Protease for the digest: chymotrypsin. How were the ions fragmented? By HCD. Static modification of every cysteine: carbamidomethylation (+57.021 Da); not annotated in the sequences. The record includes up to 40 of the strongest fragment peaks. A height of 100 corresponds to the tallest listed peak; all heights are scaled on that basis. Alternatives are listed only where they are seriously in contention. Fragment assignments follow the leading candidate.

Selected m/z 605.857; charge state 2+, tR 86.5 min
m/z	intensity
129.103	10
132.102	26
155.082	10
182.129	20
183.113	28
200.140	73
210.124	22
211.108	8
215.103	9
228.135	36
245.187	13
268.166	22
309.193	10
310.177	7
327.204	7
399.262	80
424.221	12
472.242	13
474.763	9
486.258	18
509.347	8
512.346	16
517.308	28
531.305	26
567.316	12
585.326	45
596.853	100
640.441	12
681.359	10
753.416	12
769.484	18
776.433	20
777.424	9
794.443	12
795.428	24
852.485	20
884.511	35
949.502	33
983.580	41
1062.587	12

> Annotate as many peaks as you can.
132.10 is y1 | 245.19 is y2 | 399.26 is y4 | 512.35 is y5 | 640.44 is y6 | 769.48 is y7 | 884.51 is y8 | 983.58 is y9 | 228.14 is b2 | 327.20 is b3 | 210.12 is b2-H2O | 211.11 is b2-NH3 | 309.19 is b3-H2O | 310.18 is b3-NH3 | 424.22 is b4-H2O | 681.36 is b6-H2O | 794.44 is b7-H2O | 795.43 is b7-NH3 | 949.50 is b9-NH3 | 474.76 is b9-H2O++ | 1062.59 is b10-NH3 | 531.31 is b10-H2O++ | 200.14 is a2 | 596.85 is precursor-H2O++ | 155.08 is PG internal | 215.10 is VD internal | 268.17 is LPG internal | 472.24 is VDEK internal | 486.26 is DEKL internal

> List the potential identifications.
QVVDEKLPGLL, probability 99%

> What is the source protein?
Acid ceramidase (ASAH1, Q13510), residues 95 to 105.

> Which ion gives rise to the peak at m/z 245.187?
The peak at m/z 245.187 is y2: the last 2 residues (LL), charge 1+.